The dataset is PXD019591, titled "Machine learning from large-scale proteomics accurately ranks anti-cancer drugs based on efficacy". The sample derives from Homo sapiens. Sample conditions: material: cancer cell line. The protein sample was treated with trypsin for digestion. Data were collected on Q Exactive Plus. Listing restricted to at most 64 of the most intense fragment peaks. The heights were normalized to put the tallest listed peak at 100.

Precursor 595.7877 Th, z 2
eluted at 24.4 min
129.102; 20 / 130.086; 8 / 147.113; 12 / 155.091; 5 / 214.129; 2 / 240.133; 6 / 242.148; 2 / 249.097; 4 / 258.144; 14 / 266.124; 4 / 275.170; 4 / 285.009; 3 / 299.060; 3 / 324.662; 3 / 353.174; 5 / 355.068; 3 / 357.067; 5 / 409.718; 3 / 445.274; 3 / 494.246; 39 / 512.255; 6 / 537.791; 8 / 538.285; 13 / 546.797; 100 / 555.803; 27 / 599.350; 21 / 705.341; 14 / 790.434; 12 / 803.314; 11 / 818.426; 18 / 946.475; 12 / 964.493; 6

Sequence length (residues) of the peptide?
Number of residues: 12.

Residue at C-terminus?
Lysine, symbol K.

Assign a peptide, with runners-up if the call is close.
RGPGGS[+79.9663]PGGLQK
Probability: 99%

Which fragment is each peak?
* 129.102 = y1-H2O+
* 130.086 = y1-NH3+
* 147.113 = y1+
* 214.129 = b2+
* 242.148 = int LQ
* 258.144 = y2-NH3+
* 275.170 = y2+
* 324.662 = b8-H3PO4++
* 353.174 = b9-H3PO4++
* 409.718 = b10-H3PO4++
* 445.274 = y4+
* 494.246 = b6-H3PO4+
* 546.797 = prec-H3PO4++
* 599.350 = y6+
* 705.341 = b9-H3PO4+
* 803.314 = b9+
* 818.426 = b10-H3PO4+
* 946.475 = b11-H3PO4+

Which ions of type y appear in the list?
y1, y2, y4 and y6.

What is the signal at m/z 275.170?
m/z 275.170 corresponds to y2+, i.e. the last 2 residues (QK), charge 1+.

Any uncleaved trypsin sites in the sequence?
1 missed: after R1.